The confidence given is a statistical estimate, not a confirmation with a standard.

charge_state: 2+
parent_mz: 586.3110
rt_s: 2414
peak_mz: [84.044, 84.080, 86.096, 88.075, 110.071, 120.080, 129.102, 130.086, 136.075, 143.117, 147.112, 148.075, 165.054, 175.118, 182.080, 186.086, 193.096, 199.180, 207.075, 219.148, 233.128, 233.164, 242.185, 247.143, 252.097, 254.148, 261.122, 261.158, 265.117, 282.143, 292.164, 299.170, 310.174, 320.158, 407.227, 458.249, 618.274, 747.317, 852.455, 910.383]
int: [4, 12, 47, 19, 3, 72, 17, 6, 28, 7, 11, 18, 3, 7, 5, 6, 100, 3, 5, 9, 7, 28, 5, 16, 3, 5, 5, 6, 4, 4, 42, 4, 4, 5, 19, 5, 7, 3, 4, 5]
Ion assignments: 147.112 = y1 +K | 310.174 = y2 +Y | 407.227 = y3 +P | 852.455 = y7 | 320.158 = b2 +[+57.0215]-YV | 129.102 = y1-H2O | 130.086 = y1-NH3 | 193.096 = a1 | 292.164 = a2 | 186.086 = AN internal | 233.128 = PY-CO internal | 233.164 = LF-CO internal | 261.122 = PY internal | 261.158 = LF internal | 299.170 = ANL internal | 84.080 = immonium K-NH3 | 86.096 = immonium L/I | 120.080 = immonium F | 136.075 = immonium Y
Interpretation: [+57.0215]-YVANLFPYK (50%)
Measured neutral mass: 1170.607 Da

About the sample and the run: Digestion: trypsin. The fragmentation method was HCD.